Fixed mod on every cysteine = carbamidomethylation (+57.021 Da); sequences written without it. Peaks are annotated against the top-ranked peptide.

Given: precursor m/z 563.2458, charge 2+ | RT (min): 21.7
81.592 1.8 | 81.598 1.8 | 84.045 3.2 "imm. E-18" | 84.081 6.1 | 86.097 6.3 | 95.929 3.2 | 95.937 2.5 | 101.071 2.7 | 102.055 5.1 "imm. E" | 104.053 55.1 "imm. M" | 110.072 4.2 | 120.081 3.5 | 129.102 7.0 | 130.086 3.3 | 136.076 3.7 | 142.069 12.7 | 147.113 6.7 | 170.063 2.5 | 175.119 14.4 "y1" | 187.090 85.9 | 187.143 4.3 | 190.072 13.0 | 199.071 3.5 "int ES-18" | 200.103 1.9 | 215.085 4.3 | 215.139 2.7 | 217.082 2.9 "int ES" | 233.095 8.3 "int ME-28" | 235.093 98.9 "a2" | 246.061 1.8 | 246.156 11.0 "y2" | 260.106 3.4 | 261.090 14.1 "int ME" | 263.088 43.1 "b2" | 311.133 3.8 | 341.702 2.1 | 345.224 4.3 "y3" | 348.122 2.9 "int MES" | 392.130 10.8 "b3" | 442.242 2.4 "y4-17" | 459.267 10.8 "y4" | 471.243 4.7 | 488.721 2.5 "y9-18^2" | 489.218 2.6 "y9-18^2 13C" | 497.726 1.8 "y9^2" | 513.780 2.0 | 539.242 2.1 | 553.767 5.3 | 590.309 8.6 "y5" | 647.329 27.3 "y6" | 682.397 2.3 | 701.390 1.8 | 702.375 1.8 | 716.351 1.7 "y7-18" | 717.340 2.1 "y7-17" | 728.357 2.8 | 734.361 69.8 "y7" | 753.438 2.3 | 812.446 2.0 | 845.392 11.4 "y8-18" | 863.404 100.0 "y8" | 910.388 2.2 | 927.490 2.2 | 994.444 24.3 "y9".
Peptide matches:
1. MMESGMNVAR - confident
PTMs: none
Calculated mass: 1124.4777 Da
Intensity explained: 71%
Cleavages seen: 9 of 9
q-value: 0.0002
Protein's organism: Psylliodes chrysocephalus

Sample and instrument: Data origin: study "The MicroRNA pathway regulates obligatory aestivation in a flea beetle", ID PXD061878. Taxonomy: Psylliodes chrysocephalus. Conditions of this sample: material: whole body, adult females (pool of 4). Digestion protease: trypsin. Fragmentation: HCD; instrument: Q Exactive.